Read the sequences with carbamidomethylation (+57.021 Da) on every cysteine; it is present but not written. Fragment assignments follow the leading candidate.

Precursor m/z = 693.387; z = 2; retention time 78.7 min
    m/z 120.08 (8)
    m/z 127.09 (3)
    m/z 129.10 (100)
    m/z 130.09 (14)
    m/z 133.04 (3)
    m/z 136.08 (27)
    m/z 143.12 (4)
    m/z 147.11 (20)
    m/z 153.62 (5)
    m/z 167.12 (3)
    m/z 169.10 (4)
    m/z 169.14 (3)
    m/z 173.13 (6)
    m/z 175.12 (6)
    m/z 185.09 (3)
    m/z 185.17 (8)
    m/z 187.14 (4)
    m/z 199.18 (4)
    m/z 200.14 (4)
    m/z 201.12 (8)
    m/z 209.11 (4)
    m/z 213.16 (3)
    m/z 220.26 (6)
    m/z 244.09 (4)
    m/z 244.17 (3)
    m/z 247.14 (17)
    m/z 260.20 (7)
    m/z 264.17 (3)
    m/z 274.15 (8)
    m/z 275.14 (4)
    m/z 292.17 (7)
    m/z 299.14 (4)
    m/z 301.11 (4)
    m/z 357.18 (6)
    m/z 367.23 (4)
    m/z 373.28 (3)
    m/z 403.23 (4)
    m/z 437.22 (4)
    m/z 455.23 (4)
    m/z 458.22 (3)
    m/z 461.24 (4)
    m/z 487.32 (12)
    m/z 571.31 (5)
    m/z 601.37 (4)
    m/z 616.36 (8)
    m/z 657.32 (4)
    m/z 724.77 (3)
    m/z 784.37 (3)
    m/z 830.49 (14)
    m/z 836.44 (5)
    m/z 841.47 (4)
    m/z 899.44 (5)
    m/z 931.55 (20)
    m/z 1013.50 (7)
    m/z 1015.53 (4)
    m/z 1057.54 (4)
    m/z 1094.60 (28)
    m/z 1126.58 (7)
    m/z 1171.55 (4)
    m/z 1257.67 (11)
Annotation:
  129.10 y1-H2O
  130.09 y1-NH3
  136.08 imm Y
  147.11 y1
  244.09 int(EN)
  260.20 y2
  264.17 a2
  274.15 b2-H2O
  275.14 b2-NH3
  292.17 b2
  357.18 int(IEN)
  373.28 y3
  437.22 b3-H2O
  455.23 b3
  458.22 int(TIEN)
  487.32 y4
  616.36 y5
  657.32 b5
  830.49 y7
  899.44 b7
  931.55 y8
  1013.50 b8
  1094.60 y9
  1126.58 b9
  1257.67 y10
Best hit: KYYTTIENLIK, 99%
PTMs: none
Elemental formula: C65H104N14O19
Calculated mass: 1384.7602 Da
Cleavages seen: 10 of 10
Order not fixed by the main ion series: none

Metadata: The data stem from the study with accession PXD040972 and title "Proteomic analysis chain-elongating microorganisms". The sample: organism: Clostridium kluyveri-dominated enrichment culture; material: cell pellet; medium: mineral medium. Peptides were produced with trypsin as the protease. Mass spectrometer Q Exactive, fragmentation HCD.